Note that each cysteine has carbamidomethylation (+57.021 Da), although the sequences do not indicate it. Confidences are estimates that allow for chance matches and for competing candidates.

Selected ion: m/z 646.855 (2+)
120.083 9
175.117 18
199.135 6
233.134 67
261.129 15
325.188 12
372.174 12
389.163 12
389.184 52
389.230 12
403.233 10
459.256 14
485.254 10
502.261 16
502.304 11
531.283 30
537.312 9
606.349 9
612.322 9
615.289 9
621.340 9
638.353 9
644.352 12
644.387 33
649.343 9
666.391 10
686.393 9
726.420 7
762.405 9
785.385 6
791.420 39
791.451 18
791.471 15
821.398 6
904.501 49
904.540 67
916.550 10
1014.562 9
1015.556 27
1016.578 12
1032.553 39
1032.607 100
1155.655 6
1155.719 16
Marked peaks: 120.083 Imm-F; 175.117 y1; 233.134 a2; 261.129 b2; 325.188 b3-CH4SO; 389.184 b3; 403.233 y3; 485.254 b4-NH3; 502.261 b4; 502.304 int(IQLF); 531.283 y4; 638.353 precursor-NH3 2+; 644.387 y5; 649.343 b5; 791.451 y6; 904.540 y7; 1014.562 y8-H2O; 1015.556 y8-NH3; 1032.607 y8
Suggested sequence: M(ox)IQLFLQLDR
Estimated confidence: firm, 99%
PTMs: oxidation on M1
Formula: C58H97N15O16S
Calculated monoisotopic mass: 1291.6958 Da
Intensity explained: 60%
Bonds covered: 7 of 9
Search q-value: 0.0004
Measured neutral mass: 1291.695 Da

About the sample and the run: Taxon: Fasciola hepatica. Protease for the digest: trypsin.